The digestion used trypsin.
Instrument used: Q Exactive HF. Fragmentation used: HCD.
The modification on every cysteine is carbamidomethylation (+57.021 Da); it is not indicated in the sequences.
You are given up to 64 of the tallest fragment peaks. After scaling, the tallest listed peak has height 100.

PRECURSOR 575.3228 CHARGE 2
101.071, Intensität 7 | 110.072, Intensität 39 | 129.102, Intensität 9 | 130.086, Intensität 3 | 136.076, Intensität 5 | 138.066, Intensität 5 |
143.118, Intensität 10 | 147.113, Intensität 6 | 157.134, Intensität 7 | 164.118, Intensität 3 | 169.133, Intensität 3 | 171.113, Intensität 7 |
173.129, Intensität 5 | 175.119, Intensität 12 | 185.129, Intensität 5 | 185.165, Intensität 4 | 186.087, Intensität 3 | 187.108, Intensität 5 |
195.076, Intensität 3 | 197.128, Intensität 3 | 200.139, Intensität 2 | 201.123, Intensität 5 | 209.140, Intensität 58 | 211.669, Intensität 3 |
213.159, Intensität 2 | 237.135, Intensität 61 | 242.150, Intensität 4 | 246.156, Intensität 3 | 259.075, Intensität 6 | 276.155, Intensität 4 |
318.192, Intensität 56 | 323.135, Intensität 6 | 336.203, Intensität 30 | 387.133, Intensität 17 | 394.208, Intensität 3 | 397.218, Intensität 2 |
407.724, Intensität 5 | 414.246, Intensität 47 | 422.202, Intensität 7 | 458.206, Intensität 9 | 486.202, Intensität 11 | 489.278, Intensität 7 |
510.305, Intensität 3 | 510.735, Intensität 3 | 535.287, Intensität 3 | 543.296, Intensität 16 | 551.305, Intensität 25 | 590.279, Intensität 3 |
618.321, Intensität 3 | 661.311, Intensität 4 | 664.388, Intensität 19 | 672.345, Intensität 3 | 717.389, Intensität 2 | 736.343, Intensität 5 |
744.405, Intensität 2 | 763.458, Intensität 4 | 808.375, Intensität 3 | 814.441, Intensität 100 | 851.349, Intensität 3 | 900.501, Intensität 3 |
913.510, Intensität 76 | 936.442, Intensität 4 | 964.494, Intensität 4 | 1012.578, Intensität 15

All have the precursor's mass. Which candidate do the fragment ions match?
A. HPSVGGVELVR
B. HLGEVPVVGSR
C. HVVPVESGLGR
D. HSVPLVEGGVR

Selected: C, HVVPVESGLGR.

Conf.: 0.99
Ion assignments: H immonium 110.07, GL-28 internal 143.12, VP-28 internal 169.13, GL internal 171.11, y(1) 175.12, VP internal 197.13, a(2) 209.14, b(2) 237.14, b(3)-18 318.19, b(3) 336.20, b(8)-18^2 394.21, y(8)^2 407.72, y(5) 489.28, y(6) 618.32, y(7) 717.39, y(8) 814.44, b(9)-18 900.50, y(9) 913.51, y(10) 1012.58